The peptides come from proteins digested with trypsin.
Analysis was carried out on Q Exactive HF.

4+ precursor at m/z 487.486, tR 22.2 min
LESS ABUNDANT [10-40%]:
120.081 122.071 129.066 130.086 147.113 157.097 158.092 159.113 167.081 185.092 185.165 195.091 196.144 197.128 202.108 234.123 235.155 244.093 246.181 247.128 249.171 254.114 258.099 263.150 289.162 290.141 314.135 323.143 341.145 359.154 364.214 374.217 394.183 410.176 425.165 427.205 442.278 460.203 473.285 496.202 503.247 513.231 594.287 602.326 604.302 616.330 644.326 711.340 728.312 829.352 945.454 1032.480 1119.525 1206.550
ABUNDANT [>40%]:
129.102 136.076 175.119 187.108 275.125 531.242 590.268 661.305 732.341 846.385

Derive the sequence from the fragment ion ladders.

Precursor: m/z 487.486; charge: 4+; neutral mass: 1945.915 Da.

Take water plus a proton (19.018) as the start and read the y series from the C-terminus:
y1 175.119: +156.101 = R
y3 427.205: +252.086 = a gap, perhaps D + H
y4 590.268: +163.063 = Y
y5 661.305: +71.037 = A
y6 732.341: +71.036 = A
y7 846.385: +114.044 = N
y8 945.454: +99.069 = V
y9 1032.480: +87.026 = S
y10 1119.525: +87.045 = S
y11 1206.550: +87.025 = S
From: last y ion; to: whole peptide (MH+); difference: 740.37 = a gap that this step does not resolve

We read the b series from the N-terminus, starting from a proton (1.007):
b2 275.125: +274.118 = possibly H + H
b? 460.203: +185.078 = a gap, perhaps A + N, or G + Q
b? 531.242: +71.039 = A
b? 644.326: +113.084 = L/I

The complement of y 1206.550 lies 97.05 from b 644.326: P

Together the steps give <gap 274.118><gap 185.078>ALPSSSVNAAY<gap 252.086>R, with each open stretch written as its mass. Leu and Ile weigh the same, so both are written L.

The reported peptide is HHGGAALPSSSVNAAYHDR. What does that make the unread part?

- HH: calculated 274.118, observed 274.118
- GGA: calculated 185.080, observed 185.078
- HD: calculated 252.086, observed 252.086
Calculated mass 1945.914 Da; observed 1945.915 Da.

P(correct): 0.99
Peak assignments: 129.066 [internal GA], 136.076 [imm(Y)], 157.097 [internal PS-CO], 158.092 [y(1)-NH3], 159.113 [internal SV-CO], 167.081 [internal PS-H2O], 175.119 [y(1)], 185.092 [internal PS], 187.108 [internal SV], 247.128 [a(2)], 275.125 [b(2)], 314.135 [b(3)-H2O], 323.143 [internal HGGA], 359.154 [internal PSSS], 410.176 [y(3)-NH3], 427.205 [y(3)], 460.203 [b(5)], 503.247 [a(6)], 513.231 [b(6)-H2O], 531.242 [b(6)], 590.268 [y(4)], 616.330 [a(7)], 644.326 [b(7)], 661.305 [y(5)], 732.341 [y(6)], 829.352 [y(7)-NH3], 846.385 [y(7)], 945.454 [y(8)], 1032.480 [y(9)], 1119.525 [y(10)], 1206.550 [y(11)]